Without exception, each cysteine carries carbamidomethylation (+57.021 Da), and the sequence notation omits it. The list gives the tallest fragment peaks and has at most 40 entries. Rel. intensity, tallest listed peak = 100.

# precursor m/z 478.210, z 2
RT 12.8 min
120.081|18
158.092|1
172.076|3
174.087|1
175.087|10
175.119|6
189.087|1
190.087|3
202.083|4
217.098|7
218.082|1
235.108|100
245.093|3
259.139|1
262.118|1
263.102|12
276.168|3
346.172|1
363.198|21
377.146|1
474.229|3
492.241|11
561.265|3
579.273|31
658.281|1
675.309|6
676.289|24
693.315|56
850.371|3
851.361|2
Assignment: DFNSESTR, 0.99
Modifications: none
Monoisotopic mass: 954.4043 Da
Explained intensity: 91%
Bond coverage: 6 of 7
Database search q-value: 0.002
Termini: one end was not made by the enzyme
Order not shown by the fragments: D1-F2
Ion assignments: imm. F (120.081) | y(1)-NH3 (158.092) | int. NS-CO (174.087) | y(1) (175.119) | int. ST (189.087) | int. NS (202.083) | a(2) (235.108) | b(2)-H2O (245.093) | y(2)-NH3 (259.139) | int. FN (262.118) | b(2) (263.102) | y(2) (276.168) | y(3)-NH3 (346.172) | y(3) (363.198) | b(3) (377.146) | y(4)-H2O (474.229) | y(4) (492.241) | y(5)-H2O (561.265) | y(5) (579.273) | y(6)-H2O (675.309) | y(6)-NH3 (676.289) | y(6) (693.315)

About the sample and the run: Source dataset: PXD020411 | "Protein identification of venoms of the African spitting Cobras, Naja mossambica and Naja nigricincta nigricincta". Organisms in this study: Naja mossambica and Naja nigricincta nigricincta. Venom separated by SDS-PAGE (silver-stained or unstained) and in-gel trypsin digested, or acetonitrile-precipitated supernatant analysed undigested or in-solution digested; nano-LC C18 (15 cm) on Q Exactive / Q Exactive HF, DDA with repeated runs using exclusion lists. The sample: material: venom; extract: unstained SDS-PAGE, in-gel trypsin digestion; method: DDA re-run with precursor exclusion list. Proteolytic enzyme: trypsin.